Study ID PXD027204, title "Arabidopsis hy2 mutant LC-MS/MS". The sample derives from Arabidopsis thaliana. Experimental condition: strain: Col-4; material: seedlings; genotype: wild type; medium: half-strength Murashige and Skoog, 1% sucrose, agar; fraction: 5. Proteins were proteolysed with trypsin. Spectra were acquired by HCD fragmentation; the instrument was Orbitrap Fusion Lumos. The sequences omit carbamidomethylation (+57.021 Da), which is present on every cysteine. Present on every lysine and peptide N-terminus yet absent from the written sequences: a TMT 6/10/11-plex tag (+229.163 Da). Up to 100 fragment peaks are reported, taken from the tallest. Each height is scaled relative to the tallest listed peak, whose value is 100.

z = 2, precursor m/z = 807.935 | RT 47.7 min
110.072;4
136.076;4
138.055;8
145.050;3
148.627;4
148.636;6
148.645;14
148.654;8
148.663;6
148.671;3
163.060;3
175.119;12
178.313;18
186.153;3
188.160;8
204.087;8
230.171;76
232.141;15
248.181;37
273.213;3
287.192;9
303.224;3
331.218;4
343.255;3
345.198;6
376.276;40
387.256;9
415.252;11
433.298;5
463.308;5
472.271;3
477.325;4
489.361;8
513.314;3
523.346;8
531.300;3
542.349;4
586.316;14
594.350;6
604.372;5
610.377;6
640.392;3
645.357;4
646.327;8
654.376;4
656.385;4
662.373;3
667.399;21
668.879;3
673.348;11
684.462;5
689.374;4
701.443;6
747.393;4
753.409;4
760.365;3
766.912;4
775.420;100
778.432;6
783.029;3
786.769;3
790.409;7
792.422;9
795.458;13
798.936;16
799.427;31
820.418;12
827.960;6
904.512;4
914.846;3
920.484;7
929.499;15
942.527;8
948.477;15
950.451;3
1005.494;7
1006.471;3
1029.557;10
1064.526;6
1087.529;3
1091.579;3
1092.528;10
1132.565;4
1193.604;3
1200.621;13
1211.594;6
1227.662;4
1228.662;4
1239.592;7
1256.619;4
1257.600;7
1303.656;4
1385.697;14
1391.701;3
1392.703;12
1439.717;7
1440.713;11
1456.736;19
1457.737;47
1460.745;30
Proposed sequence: GQGNSFQGSFK
Certainty: 0.99
Mods: only the fixed ones
Explained intensity: 38%
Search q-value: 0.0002
Observed mass: 1613.855 Da
Order not shown by the fragments: none
Matched peaks: 230.171 is tag ion, 287.192 is b1, 376.276 is y1, 387.256 is a2, 415.252 is b2, 472.271 is b3, 523.346 is y2, 586.316 is b4, 610.377 is y3, 645.357 is a5, 667.399 is y4, 673.348 is b5, 778.432 is y5-NH3, 792.422 is a6, 795.458 is y5, 798.936 is precursor-H2O^2, 799.427 is precursor-NH3^2, 820.418 is b6, 920.484 is a7, 942.527 is y6, 948.477 is b7, 1005.494 is b8, 1029.557 is y7, 1092.528 is b9, 1200.621 is y9, 1239.592 is b10